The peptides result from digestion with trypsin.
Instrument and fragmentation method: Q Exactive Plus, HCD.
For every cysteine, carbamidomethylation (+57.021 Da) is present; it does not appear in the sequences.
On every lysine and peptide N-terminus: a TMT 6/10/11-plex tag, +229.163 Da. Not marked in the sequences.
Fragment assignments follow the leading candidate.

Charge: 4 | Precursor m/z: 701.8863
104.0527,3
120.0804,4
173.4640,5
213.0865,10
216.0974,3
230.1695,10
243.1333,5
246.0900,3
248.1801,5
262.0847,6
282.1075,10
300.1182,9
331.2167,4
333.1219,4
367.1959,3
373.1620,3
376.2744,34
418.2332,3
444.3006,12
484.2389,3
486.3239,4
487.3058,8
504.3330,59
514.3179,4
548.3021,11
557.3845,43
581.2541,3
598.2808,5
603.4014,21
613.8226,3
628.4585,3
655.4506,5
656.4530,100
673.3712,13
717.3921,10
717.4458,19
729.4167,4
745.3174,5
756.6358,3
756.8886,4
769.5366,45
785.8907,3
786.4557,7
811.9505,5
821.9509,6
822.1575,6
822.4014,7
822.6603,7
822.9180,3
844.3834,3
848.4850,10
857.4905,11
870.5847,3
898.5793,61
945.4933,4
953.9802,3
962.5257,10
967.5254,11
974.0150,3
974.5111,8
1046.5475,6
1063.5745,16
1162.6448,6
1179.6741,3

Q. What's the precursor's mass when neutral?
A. A neutral mass of 2803.516 Da follows from (m/z − 1.00728) × 4.

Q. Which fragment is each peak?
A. 104.0527: imm. M, 213.0865: internal PD, 216.0974: internal TN, 230.1695: tag ion, 243.1333: internal IE, 246.0900: internal NM, 262.0847: internal NM(+15.99), 282.1075: internal PDS-H2O, 300.1182: internal PDS, 331.2167: b1, 333.1219: internal ANM(+15.99), 376.2744: y1, 444.3006: b2, 484.2389: internal PDSLA, 486.3239: y2-H2O, 487.3058: y2-NH3, 504.3330: y2, 557.3845: b3, 598.2808: internal PDSLAN, 603.4014: y3, 628.4585: a4, 656.4530: b4, 717.4458: y4, 769.5366: b5, 848.4850: y5, 870.5847: a6, 898.5793: b6, 945.4933: y6-NH3, 953.9802: y15++, 962.5257: y6, 1046.5475: y7-NH3, 1063.5745: y7, 1162.6448: y8, 1179.6741: b9-H2O

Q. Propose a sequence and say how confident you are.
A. TILVIEPDSLANM(+15.99)VTNMNVQK
ID confidence: confident, 99%
Other candidates: none

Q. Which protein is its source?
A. Glucanase (CTHT_0050750, G0SD43, Chaetomium thermophilum), residues 245 to 265.

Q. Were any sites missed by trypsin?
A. None present.

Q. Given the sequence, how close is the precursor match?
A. theoretical_mz=701.8880; error=-2.4 ppm.